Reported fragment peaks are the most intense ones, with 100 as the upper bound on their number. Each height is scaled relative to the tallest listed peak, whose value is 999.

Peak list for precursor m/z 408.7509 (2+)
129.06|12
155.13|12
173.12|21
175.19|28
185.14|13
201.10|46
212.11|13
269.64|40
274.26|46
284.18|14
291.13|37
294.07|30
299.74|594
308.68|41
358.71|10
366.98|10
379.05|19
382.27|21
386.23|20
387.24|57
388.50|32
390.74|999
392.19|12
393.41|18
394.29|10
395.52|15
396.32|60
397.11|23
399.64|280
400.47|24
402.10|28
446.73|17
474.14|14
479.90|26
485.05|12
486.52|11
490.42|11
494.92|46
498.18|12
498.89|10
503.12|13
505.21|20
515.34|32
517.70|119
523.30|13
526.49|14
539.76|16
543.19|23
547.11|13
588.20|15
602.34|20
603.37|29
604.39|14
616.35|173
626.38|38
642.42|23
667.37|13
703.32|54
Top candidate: SIVSGVVR (prob. 0.35); LSTQVIR (prob. 0.10)
Observed mass: 815.487 Da
Fragment matches (best match): [(173.12, "a2"), (175.19, "y1"), (201.10, "b2"), (274.26, "y2"), (299.74, "y6-H2O 2+"), (308.68, "y6 2+"), (387.24, "b4"), (399.64, "p-H2O 2+"), (515.34, "a6"), (543.19, "b6"), (616.35, "y6"), (642.42, "b7")]

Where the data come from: The protease used was trypsin. Data were collected with CID fragmentation on LTQ Orbitrap. Expect fragment mass errors of up to 0.5 m/z.